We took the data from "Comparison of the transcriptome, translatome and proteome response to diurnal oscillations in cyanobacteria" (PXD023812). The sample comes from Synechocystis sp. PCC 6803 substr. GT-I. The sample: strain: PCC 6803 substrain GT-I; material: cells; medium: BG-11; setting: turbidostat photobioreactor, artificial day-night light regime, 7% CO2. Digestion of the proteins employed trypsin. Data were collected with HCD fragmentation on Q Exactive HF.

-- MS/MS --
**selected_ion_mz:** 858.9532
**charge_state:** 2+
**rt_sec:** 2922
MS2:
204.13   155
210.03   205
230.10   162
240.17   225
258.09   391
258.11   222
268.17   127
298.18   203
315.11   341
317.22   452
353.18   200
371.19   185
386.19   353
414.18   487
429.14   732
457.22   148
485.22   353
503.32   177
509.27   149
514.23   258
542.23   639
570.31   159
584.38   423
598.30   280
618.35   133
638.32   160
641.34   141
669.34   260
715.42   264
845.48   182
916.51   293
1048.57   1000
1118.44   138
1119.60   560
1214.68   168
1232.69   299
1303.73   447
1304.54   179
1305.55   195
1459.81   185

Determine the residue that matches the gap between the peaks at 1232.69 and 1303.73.
The difference is 71.04, which corresponds to alanine (A), residue mass 71.04.

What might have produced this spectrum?
PC[Carbamidomethyl]GVALAPTLVEAYQK (99%)

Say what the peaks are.
230.10	a2
258.09	b2
315.11	b3
386.19	a4
414.18	b4
457.22	a5
485.22	b5
509.27	y4
570.31	a6
598.30	b6
638.32	y5
641.34	a7
669.34	b7
1048.57	y9
1119.60	y10
1214.68	y11-18
1232.69	y11
1303.73	y12
1459.81	y14

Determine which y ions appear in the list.
y4, y5, y9, y10, y11, y12 and y14.